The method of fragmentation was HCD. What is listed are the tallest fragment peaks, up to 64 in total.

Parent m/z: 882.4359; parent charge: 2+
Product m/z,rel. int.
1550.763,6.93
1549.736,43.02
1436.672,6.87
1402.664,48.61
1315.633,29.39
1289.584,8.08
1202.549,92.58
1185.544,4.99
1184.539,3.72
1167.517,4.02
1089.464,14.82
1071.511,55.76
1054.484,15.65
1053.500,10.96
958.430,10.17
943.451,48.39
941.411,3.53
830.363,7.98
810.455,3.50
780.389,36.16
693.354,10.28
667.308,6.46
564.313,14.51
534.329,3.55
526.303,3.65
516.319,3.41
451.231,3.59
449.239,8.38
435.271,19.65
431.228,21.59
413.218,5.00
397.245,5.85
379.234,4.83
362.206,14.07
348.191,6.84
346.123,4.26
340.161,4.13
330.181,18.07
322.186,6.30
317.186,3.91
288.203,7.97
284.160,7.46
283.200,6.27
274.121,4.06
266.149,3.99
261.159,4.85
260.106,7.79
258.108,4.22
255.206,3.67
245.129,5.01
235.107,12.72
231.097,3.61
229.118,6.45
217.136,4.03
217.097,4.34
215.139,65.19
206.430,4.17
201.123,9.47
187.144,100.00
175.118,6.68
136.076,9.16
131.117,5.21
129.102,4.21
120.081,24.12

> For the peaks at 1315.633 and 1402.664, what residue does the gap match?
The spacing of 87.031 matches serine (S), whose residue mass is 87.032.

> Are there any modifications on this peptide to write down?
No, nothing to report.

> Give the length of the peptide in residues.
Its length is 14 residues.

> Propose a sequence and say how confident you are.
TLFSLMQYSEEFRI
How sure: almost certain

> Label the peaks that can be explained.
| m/z | ion |
|---|---|
| 120.081 | imm(F) |
| 136.076 | imm(Y) |
| 187.144 | a2 |
| 201.123 | int SL |
| 215.139 | b2 |
| 217.097 | int FS-H2O |
| 217.136 | int LM-CO |
| 235.107 | int FS |
| 245.129 | int LM |
| 260.106 | int MQ |
| 261.159 | int LF |
| 288.203 | y2 |
| 330.181 | int LFS-H2O |
| 346.123 | int SEE |
| 348.191 | int LFS |
| 362.206 | b3 |
| 431.228 | b4-H2O |
| 435.271 | y3 |
| 449.239 | b4 |
| 564.313 | y4 |
| 780.389 | y6 |
| 943.451 | y7 |
| 1053.500 | b9-H2O |
| 1054.484 | b9-NH3 |
| 1071.511 | b9 |
| 1184.539 | y9-H2O |
| 1185.544 | y9-H2O iso1 |
| 1202.549 | y9 |
| 1315.633 | y10 |
| 1402.664 | y11 |
| 1549.736 | y12 |